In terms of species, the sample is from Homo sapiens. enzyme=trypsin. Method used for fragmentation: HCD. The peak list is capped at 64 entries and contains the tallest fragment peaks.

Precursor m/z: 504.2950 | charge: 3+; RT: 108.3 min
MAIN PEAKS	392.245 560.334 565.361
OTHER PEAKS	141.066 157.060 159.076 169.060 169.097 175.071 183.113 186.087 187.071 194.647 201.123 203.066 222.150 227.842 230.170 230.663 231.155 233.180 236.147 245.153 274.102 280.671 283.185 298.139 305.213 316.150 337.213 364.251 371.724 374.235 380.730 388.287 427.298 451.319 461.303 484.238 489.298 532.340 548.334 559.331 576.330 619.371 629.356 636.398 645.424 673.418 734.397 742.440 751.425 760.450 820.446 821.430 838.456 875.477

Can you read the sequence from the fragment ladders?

The precursor sits at m/z 504.2950 with charge 3+, so the neutral mass is 1509.863 Da.

Reading the y ions from the C-terminus, with water plus a proton (19.018) as the start:
y1 451.319: +432.301 = K(+304.21)
y2 565.361: +114.042 = N
y3 636.398: +71.037 = A
y4 751.425: +115.027 = D
y5 838.456: +87.031 = S
From the last y ion to the intact peptide (MH+): 672.41 = an unresolved gap

Reading from the N-terminal end, the b series starts at a proton (1.007):
b1 392.245: +391.238 = S with the terminal +304.21
b2 489.298: +97.053 = P
b3 560.334: +71.036 = A
b4 673.418: +113.084 = L/I
b5 760.450: +87.032 = S
b6 875.477: +115.027 = D
Interval from the last b ion to the full peptide (MH+ less H2O): 617.38 = an unresolved gap

The spectrum is assigned to [TMTpro]-SPALSDANK[TMTpro], calculated mass 1509.865 Da. Telling L from I takes more than these masses.

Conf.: 0.99
Matched peaks:
451.319 y(1) +K[TMTpro]
565.361 y(2) +N
283.185 y(2)++
636.398 y(3) +A
751.425 y(4) +D
838.456 y(5) +S
392.245 b(1) +[TMTpro]-S
489.298 b(2) +P
560.334 b(3) +A
673.418 b(4) +L
760.450 b(5) +S
875.477 b(6) +D
548.334 y(2)-NH3
619.371 y(3)-NH3
734.397 y(4)-NH3
820.446 y(5)-H2O
821.430 y(5)-NH3
742.440 b(5)-H2O
364.251 a(1)
461.303 a(2)
532.340 a(3)
645.424 a(4)
159.076 internal DA-CO
169.097 internal PA
175.071 internal SD-CO
183.113 internal LS-H2O
186.087 internal AN
187.071 internal DA
201.123 internal LS
203.066 internal SD
274.102 internal SDA
298.139 internal LSD-H2O
316.150 internal LSD
484.238 internal PALSD
305.213 cleaved tag